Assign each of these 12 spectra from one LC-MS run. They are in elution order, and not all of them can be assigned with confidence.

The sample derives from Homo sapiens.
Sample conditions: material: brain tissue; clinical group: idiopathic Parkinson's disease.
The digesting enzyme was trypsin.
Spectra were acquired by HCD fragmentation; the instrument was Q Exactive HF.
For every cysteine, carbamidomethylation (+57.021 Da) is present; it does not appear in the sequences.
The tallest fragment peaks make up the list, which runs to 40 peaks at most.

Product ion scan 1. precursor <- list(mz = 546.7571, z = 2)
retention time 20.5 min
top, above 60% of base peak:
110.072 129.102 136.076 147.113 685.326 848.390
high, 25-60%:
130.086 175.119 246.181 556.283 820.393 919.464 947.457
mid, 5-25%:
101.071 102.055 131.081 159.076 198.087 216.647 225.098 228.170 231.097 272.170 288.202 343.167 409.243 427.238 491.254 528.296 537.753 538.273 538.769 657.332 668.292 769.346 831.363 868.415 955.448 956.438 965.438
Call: HSVYDTTNR (prob. 0.99)
Formula: C45H69N15O17
Marked peaks: 110.072 -> imm H, 136.076 -> imm Y, 175.119 -> y1, 225.098 -> b2, 491.254 -> y4, 537.753 -> parent-H2O++, 769.346 -> y6, 868.415 -> y7, 955.448 -> y8

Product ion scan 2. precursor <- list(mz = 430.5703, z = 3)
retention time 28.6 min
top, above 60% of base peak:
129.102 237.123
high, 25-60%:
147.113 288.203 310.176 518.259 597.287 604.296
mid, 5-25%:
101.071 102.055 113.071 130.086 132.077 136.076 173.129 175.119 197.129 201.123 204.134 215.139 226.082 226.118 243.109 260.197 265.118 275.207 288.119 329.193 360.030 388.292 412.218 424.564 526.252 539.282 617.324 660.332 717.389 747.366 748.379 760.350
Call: ELDKAESEIKK (prob. 0.90)
Formula: C55H96N14O21
Marked peaks: 102.055 -> a1, 129.102 -> y1-H2O, 130.086 -> y1-NH3, 147.113 -> y1, 215.139 -> a2, 275.207 -> y2, 388.292 -> y3, 424.564 -> parent-H2O+++, 539.282 -> b5-H2O

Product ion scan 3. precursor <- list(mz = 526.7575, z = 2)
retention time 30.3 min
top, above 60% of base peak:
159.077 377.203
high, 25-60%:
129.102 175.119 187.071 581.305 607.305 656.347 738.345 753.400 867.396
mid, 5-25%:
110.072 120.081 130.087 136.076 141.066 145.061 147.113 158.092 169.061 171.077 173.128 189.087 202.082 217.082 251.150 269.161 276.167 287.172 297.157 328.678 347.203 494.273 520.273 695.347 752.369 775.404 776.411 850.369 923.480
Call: GGSLMSGSSAAK (prob. 0.90)
Formula: C41H73N13O17S
Marked peaks: 129.102 -> y1-H2O, 130.087 -> y1-NH3, 147.113 -> y1, 202.082 -> b3, 297.157 -> b4-H2O, 520.273 -> y6, 607.305 -> y7, 738.345 -> y8

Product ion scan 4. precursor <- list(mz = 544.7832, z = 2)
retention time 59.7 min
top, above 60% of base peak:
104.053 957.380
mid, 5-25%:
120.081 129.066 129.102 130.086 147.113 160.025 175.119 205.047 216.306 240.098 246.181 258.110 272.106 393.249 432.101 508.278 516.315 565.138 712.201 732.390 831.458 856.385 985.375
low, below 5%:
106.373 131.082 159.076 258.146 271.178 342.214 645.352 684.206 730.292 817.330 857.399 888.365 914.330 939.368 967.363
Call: EQVSEELVR (prob. 0.99)
Formula: C45H77N13O18
Marked peaks: 175.119 -> y1, 240.098 -> b2-H2O, 258.110 -> b2, 516.315 -> y4, 645.352 -> y5, 732.390 -> y6, 831.458 -> y7

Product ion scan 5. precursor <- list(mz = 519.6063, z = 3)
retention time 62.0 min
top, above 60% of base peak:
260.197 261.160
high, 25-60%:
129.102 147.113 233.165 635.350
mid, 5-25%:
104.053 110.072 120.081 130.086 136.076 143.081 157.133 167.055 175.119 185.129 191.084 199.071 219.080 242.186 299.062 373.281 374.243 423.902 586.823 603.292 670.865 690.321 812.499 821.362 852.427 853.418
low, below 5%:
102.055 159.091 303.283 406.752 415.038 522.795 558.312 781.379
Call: ESAPGALREETLQR (prob. 0.90)
Formula: C64H109N21O24
Marked peaks: 102.055 -> a1, 175.119 -> y1, 199.071 -> b2-H2O, 423.902 -> y11+++, 522.795 -> y8++, 558.312 -> y9++, 586.823 -> y10++, 635.350 -> y11++, 670.865 -> y12++

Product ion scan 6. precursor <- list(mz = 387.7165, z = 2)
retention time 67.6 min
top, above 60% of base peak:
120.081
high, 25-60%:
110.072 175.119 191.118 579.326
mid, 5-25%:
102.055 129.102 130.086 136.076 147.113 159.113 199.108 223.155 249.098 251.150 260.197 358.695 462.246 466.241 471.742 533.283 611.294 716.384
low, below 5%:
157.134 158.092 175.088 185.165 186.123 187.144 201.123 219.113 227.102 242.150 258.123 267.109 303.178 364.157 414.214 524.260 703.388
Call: AGLAWTR (prob. 0.90)
Formula: C35H55N11O9
Marked peaks: 158.092 -> y1-NH3, 175.119 -> y1, 242.150 -> b3, 462.246 -> y3, 533.283 -> y4, 703.388 -> y6

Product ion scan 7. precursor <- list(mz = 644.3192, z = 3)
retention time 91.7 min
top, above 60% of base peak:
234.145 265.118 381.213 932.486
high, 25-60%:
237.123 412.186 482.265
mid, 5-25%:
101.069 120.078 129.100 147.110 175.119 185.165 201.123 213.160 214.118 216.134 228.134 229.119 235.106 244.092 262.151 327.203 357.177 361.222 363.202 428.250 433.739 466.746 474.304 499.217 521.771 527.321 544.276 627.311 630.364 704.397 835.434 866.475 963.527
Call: IVIGQYSSGPSETNHWR (prob. 0.60); else anything else (prob. 0.40)
Marked peaks: 175.119 -> y1, 185.165 -> a2, 213.160 -> b2, 357.177 -> y5++
Probable co-eluting peptide: LDQPMTEIVSR/2 at m/z 644.83, with 229.119 -> b2, 262.151 -> y2, 361.222 -> y3, 474.304 -> y4, 704.397 -> y6, 835.434 -> y7, 932.486 -> y8

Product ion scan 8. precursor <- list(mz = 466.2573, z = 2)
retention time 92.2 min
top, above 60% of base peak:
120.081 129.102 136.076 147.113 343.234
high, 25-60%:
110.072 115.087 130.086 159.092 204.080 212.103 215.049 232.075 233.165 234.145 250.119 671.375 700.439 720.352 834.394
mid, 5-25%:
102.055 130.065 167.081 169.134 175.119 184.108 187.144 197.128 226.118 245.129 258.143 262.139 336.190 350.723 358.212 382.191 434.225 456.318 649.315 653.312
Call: ACPFLPVK (prob. 0.99)
Formula: C44H70N10O10S
Marked peaks: 120.081 -> imm F, 129.102 -> y1-H2O, 130.086 -> y1-NH3, 147.113 -> y1, 204.080 -> a2, 232.075 -> b2, 343.234 -> y3, 350.723 -> y6++, 358.212 -> int PFL, 456.318 -> y4, 700.439 -> y6

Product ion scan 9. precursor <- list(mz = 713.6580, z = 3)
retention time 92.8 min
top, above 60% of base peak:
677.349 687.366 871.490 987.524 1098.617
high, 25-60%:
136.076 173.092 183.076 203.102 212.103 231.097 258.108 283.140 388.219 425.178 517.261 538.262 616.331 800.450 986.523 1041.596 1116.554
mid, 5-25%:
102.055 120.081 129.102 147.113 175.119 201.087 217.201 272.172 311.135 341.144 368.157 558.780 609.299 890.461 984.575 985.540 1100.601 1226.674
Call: TEECNFLEPENVGGGPPHR (prob. 0.90)
Formula: C90H135N27O32S
Marked peaks: 102.055 -> imm E, 120.081 -> imm F, 175.119 -> y1, 203.102 -> a2, 231.097 -> b2, 558.780 -> y11++, 677.349 -> y7, 890.461 -> y9, 1116.554 -> y11

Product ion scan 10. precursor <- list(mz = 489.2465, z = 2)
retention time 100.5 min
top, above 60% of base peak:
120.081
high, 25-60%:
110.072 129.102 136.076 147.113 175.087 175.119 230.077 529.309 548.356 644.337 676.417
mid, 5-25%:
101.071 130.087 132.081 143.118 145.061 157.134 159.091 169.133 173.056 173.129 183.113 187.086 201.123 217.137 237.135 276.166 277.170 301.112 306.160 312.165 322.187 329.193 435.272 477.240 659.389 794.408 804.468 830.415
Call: FWDSIPGR (prob. 0.99)
Formula: C46H64N12O12
Marked peaks: 120.081 -> imm F, 159.091 -> imm W, 175.119 -> y1, 306.160 -> a2, 312.165 -> y3-NH3, 329.193 -> y3, 529.309 -> y5, 644.337 -> y6, 830.415 -> y7

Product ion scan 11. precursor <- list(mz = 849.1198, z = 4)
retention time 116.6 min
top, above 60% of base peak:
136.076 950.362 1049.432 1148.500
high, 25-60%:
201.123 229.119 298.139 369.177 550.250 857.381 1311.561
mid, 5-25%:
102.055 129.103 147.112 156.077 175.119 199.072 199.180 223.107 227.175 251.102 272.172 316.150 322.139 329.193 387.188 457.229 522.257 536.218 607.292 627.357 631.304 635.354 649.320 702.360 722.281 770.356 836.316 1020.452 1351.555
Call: LLDDISNGYDDSEDGGHTLGDPSYSYETTEK (prob. 0.60); else anything else (prob. 0.40)
Marked peaks: 102.055 -> imm E, 129.103 -> y1-H2O, 136.076 -> imm Y, 147.112 -> y1, 199.180 -> a2, 227.175 -> b2, 298.139 -> int DIS-H2O, 316.150 -> int DIS, 387.188 -> int TLGD, 457.229 -> b4, 607.292 -> y5, 770.356 -> y6, 857.381 -> y7, 1020.452 -> y8

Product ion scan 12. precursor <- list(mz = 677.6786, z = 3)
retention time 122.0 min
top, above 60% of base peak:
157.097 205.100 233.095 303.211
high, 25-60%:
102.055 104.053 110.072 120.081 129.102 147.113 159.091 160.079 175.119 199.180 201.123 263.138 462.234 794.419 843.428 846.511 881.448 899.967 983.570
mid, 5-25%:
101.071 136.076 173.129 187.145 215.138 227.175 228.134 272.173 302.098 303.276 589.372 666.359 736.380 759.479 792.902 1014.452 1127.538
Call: TMLTNDGSDIHSAVLSTIR (prob. 0.90)
Formula: C84H143N25O31S
Marked peaks: 104.053 -> imm M, 110.072 -> imm H, 173.129 -> int LS-CO, 175.119 -> y1, 187.145 -> int LT-CO, 201.123 -> int LS, 205.100 -> a2, 215.138 -> int LT, 233.095 -> b2, 589.372 -> y5, 759.479 -> y7, 792.902 -> y15++, 843.428 -> y16++, 846.511 -> y8, 899.967 -> y17++, 983.570 -> y9